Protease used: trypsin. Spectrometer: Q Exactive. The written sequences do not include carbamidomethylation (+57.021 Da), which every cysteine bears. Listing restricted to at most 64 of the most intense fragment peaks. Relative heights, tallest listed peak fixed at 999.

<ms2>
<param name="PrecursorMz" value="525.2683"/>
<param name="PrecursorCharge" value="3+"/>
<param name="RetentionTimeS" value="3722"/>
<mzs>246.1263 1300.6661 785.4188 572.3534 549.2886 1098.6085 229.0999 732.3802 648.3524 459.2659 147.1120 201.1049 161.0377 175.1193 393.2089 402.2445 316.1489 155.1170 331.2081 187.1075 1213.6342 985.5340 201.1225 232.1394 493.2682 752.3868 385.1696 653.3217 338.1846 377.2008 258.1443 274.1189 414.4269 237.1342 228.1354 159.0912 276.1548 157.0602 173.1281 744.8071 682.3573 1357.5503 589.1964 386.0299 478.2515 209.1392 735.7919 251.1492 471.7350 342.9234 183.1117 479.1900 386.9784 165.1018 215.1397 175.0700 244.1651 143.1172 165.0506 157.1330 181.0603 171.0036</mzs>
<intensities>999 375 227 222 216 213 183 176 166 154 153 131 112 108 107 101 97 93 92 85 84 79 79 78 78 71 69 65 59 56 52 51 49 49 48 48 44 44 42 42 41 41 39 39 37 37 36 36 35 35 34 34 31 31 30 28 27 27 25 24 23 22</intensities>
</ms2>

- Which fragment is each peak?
    147.1120 y1
  276.1548 y2
  377.2008 y3
  478.2515 y4
  549.2886 y5
  648.3524 y6
  785.4188 y7
  393.2089 y7(2+)
  985.5340 y9
  493.2682 y9(2+)
  1098.6085 y10
  1213.6342 y11
  1300.6661 y12
  274.1189 b2
  258.1443 y2-H2O
  246.1263 a2
  173.1281 IS-CO internal
  183.1117 IS-H2O internal
  201.1225 IS internal
  209.1392 HV-CO internal
  237.1342 HV internal
  251.1492 LH internal
  316.1489 ISD internal

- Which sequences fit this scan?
  CISDLSLHVATTEK 99%

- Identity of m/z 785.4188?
  m/z 785.4188 is identified as y7, representing the last 7 residues (HVATTEK), charge 1+.

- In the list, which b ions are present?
  b2.